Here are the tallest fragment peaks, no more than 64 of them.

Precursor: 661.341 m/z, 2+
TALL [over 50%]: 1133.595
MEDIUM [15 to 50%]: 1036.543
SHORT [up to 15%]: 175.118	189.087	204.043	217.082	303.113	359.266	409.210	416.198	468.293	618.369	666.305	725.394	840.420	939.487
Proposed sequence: STPPVDQEPPVR
Assignment confidence: 99%
Elemental formula: C57H92N16O20; Monoisotopic mass: 1320.6674 Da; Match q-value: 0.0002; Protein: Remodeling and spacing factor 1-like (LOC113497447, A0A7E5VXF6); Position in protein: 1995-2006; Order taken from the database: S1-T2, Q7-E8, P9-V11
Fragment matches:
* 175.118 = y1
* 189.087 = b2
* 409.210 = int PPVD
* 468.293 = y4
* 666.305 = int PPVDQE
* 725.394 = y6
* 840.420 = y7
* 939.487 = y8
* 1036.543 = y9
* 1133.595 = y10

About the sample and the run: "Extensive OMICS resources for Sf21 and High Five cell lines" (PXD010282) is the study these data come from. Species in the dataset: Spodoptera frugiperda and Trichoplusia ni. The sample: strain: High Five; material: cells; extract: tryptic peptides, high pH reversed-phase prefractionated; method: MaxQuant Andromeda peak list, HCD FTMS. The peptides result from digestion with trypsin. Note that fragments of known charge are reported as if singly charged.